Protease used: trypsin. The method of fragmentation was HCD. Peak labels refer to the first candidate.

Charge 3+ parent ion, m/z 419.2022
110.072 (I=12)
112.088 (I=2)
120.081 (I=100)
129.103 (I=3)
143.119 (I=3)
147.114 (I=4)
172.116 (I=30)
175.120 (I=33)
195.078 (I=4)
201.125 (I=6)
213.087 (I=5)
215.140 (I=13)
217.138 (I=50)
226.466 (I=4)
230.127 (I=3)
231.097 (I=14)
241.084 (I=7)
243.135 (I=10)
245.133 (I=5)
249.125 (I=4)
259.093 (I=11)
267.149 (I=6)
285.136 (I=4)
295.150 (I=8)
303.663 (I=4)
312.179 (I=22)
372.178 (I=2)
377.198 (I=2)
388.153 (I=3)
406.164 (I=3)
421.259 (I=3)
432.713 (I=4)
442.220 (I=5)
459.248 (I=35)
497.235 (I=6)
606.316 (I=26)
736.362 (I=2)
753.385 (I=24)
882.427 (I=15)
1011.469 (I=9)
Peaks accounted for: y1 +R = 175.120; y2 +H = 312.179; y3 +F = 459.248; y3++ = 230.127; y4 +F = 606.316; y4++ = 303.663; y5 +F = 753.385; y5++ = 377.198; y6 +E = 882.427; y7 +E = 1011.469; b2 +MI = 245.133; y2-NH3 = 295.150; y3-NH3 = 442.220; y5-NH3 = 736.362; y6-H2O++ = 432.713; y7-H2O++ = 497.235; a2 = 217.138; int. IE-CO = 215.140; int. EE-CO = 231.097; int. EE-H2O = 241.084; int. IE = 243.135; int. EE = 259.093; int. FH = 285.136; int. IEE = 372.178; int. EEF-H2O = 388.153; int. EEF = 406.164; immonium H = 110.072; immonium R-NH3 = 112.088; immonium F = 120.081
Assignment: MIEEFFFHR [high, 99%]
Modified residues: none
Precursor mass error: -0.6 ppm
Cleavages seen: 7 of 8
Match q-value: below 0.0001
Measured neutral mass: 1254.585 Da